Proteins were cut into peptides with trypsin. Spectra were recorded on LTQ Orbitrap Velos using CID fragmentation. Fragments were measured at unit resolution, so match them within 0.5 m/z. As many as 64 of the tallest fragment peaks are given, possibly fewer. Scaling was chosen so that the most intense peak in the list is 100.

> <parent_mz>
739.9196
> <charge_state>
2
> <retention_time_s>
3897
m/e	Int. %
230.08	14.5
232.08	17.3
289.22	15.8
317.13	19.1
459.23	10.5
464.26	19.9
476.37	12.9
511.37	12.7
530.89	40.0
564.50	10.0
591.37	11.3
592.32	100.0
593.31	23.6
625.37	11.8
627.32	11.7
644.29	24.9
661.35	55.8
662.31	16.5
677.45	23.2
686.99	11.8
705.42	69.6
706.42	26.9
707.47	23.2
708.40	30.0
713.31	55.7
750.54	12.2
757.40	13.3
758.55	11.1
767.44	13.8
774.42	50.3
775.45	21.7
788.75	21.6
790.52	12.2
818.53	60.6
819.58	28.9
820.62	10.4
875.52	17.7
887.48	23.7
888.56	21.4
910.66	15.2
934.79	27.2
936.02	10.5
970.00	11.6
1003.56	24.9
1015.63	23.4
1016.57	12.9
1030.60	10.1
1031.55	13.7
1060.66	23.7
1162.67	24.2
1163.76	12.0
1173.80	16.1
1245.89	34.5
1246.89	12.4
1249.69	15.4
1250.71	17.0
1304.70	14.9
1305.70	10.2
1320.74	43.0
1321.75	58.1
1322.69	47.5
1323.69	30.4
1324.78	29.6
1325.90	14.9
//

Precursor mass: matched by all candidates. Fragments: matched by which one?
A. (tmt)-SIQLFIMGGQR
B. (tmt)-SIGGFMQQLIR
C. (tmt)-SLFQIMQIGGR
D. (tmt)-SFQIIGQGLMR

Answer: D ((tmt)-SFQIIGQGLMR). Looking at matched b and y ions, we get 5 for A, 4 for B, 9 for C and 16 for D.

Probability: 99%
Assignments: y_4 = 476.37, y_6 = 661.35, y_7 = 774.42, y_8 = 887.48, y_9 = 1015.63, y_10 = 1162.67, b_1 = 317.13, b_2 = 464.26, b_3 = 592.32, b_4 = 705.42, b_5 = 818.53, b_6 = 875.52, b_7 = 1003.56, b_8 = 1060.66, b_9 = 1173.80, b_10 = 1304.70, y_4-NH3 = 459.23, y_6-NH3 = 644.29, y_7-NH3 = 757.40, a_1 = 289.22, a_4 = 677.45, a_5 = 790.52, b_3 13C = 593.31, y_6 13C = 662.31, b_4 13C = 706.42, y_7 13C = 775.45, b_5 13C = 819.58, y_9 13C = 1016.57, y_10 13C = 1163.76, b_10 13C = 1305.70